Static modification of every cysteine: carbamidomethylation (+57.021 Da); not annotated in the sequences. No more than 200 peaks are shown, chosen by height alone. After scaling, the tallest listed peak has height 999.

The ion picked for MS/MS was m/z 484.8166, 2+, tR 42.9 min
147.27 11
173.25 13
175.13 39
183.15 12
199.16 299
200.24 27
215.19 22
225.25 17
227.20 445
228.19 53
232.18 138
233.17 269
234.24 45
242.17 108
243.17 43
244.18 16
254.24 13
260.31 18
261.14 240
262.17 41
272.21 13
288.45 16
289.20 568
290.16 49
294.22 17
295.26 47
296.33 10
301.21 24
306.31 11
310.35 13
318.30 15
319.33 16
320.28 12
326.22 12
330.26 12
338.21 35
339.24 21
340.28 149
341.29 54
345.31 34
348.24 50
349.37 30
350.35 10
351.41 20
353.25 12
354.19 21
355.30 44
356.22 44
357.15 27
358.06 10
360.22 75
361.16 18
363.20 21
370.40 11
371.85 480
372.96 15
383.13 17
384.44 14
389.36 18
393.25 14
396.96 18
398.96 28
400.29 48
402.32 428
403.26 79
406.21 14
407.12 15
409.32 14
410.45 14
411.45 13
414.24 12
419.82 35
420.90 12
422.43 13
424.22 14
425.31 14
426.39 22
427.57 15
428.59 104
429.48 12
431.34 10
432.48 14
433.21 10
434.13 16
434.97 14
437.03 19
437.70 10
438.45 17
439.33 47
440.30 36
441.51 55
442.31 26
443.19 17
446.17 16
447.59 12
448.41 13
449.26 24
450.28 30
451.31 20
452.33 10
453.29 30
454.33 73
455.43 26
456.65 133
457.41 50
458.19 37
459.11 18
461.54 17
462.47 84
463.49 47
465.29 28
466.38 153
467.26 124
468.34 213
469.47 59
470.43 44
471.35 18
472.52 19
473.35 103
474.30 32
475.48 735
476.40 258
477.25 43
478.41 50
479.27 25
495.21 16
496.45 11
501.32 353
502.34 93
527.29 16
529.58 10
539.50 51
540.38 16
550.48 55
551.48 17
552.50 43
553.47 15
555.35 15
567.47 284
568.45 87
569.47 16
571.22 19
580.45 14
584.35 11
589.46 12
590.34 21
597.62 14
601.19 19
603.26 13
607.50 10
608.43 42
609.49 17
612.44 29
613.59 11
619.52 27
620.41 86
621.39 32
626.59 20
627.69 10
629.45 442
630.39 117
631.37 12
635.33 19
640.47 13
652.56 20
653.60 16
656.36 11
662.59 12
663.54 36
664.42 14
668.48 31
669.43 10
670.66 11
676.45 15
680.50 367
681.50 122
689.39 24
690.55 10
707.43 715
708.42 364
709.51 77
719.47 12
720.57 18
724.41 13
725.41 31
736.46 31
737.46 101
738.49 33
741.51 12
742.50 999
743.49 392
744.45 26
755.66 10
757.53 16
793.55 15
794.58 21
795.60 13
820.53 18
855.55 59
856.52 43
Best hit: ILLQVLGGR
Assignment confidence: confident, 99%
PTMs: none
Error: +0.8 ppm
Intensity explained: 49%
Bond coverage: 8 of 8
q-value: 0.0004
Annotation: y1 175.13, y2 232.18, y3 289.20, y4 402.32, y5 501.32, y6 629.45, y7 742.50, y7^2 371.85, y8 855.55, y8^2 428.59, b2 227.20, b3 340.28, b4 468.34, b5 567.47, b6 680.50, b7 737.46, b8 794.58, y2-NH3 215.19, b5-NH3 550.48, b6-NH3 663.54, a2 199.16, y4 M+1 403.26, b4 M+1 469.47, y5 M+1 502.34, b5-NH3 M+1 551.48, b5 M+1 568.45, y6 M+1 630.39, b6-NH3 M+1 664.42, b6 M+1 681.50, b7 M+1 738.49, y7 M+1 743.49, b8 M+1 795.60

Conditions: Recorded for this sample: run type: standard; material: synthetic tryptic peptide pool. Fragmentation was carried out by CID, with Orbitrap Fusion ETD as the instrument. The fragment scans are low resolution (about ±0.5 m/z). Origin: chemical peptide synthesis.